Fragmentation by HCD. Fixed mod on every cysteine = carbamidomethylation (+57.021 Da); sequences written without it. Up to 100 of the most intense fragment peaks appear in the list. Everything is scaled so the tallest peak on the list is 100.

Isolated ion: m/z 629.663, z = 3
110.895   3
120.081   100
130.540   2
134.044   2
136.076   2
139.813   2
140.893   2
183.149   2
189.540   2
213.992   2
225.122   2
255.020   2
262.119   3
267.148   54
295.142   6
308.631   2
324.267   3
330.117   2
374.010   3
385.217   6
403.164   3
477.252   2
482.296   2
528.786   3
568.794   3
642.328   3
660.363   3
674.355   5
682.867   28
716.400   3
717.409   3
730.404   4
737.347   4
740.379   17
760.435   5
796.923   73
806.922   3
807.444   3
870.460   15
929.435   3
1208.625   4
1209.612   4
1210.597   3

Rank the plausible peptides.
1) FFIDRPSTYFRPILD [0.98]

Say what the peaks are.
y1 134.044
y6 760.435
y10 1208.625
y11++ 682.867
y12++ 740.379
y13++ 796.923
y14++ 870.460
b2 295.142
y11-NH3++ 674.355
a2 267.148
IDR internal 385.217
F immonium 120.081
Y immonium 136.076

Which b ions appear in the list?
b2.

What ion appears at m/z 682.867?
m/z 682.867 is due to y11++, that is, the last 11 residues (RPSTYFRPILD), charge 2+.

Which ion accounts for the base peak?
The ion observed at m/z 120.081 is F immonium. It represents the immonium ion of phenylalanine.

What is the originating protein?
BTB/POZ domain-containing protein KCTD14 (KCTD14, Q9BQ13), residues 77 to 91.